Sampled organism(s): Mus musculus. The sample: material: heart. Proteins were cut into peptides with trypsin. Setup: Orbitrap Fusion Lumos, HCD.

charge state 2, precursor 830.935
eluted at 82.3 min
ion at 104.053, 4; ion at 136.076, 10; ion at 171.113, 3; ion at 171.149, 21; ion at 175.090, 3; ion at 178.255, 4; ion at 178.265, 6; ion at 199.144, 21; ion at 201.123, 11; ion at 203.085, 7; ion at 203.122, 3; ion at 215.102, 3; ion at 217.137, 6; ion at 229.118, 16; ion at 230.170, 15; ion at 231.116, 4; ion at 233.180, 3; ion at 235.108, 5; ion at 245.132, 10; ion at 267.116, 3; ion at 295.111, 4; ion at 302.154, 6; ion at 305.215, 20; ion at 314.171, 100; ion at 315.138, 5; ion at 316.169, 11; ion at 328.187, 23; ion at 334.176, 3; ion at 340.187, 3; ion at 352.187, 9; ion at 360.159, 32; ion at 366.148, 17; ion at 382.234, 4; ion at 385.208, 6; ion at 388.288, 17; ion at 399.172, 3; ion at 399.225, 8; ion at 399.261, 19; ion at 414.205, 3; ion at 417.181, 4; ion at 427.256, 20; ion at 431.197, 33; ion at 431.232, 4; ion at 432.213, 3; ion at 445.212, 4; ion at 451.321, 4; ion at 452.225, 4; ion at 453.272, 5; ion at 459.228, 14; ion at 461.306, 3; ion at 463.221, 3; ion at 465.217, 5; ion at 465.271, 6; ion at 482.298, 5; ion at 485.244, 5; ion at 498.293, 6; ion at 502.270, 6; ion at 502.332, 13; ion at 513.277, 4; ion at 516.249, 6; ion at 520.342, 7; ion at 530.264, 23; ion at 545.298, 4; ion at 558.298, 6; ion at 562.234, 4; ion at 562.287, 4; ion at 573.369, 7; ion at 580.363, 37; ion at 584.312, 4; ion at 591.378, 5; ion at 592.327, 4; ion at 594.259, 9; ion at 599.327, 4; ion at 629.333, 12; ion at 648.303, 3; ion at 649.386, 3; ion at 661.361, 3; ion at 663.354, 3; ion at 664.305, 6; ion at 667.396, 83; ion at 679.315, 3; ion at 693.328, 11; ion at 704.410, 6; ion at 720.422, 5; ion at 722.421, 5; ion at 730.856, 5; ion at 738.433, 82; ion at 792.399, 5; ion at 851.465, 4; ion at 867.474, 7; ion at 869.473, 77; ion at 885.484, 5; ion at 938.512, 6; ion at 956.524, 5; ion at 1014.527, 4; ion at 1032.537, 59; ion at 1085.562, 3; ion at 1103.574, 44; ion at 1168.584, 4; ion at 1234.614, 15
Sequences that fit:
  VVDLMAYMASK[TMTpro]E (prob. 99%)
Formula: C67[13C]7H122N14[15N]2O22S2; Calculated mass: 1659.8537 Da; Bonds covered: 9 of 11; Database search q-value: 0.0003; Order taken from the database: K11-E12
Peak annotations: 104.053 Imm-M | 136.076 Imm-Y | 171.149 a2 | 175.090 int. MA-CO | 199.144 b2 | 201.123 int. DL-CO | 203.085 int. MA | 215.102 int. VD | 217.137 int. LM-CO | 229.118 int. DL | 235.108 int. AY | 245.132 int. LM | 267.116 int. YM-CO | 295.111 int. YM | 305.215 intact tag | 314.171 b3 | 316.169 int. LMA | 328.187 int. VDL | 360.159 int. DLM | 366.148 int. MAY | 399.261 a4 | 427.256 b4 | 431.197 int. DLMA | 459.228 int. VDLM | 502.332 int. SK[TMTpro]-H2O | 520.342 int. SK[TMTpro] | 558.298 b5 | 573.369 int. ASK[TMTpro]-H2O | 580.363 y2 | 591.378 int. ASK[TMTpro] | 629.333 b6 | 649.386 y3-H2O | 667.396 y3 | 720.422 y4-H2O | 722.421 int. MASK[TMTpro] | 738.433 y4 | 792.399 b7 | 851.465 y5-H2O | 869.473 y5 | 1014.527 y6-H2O | 1032.537 y6 | 1085.562 y7-H2O | 1103.574 y7 | 1234.614 y8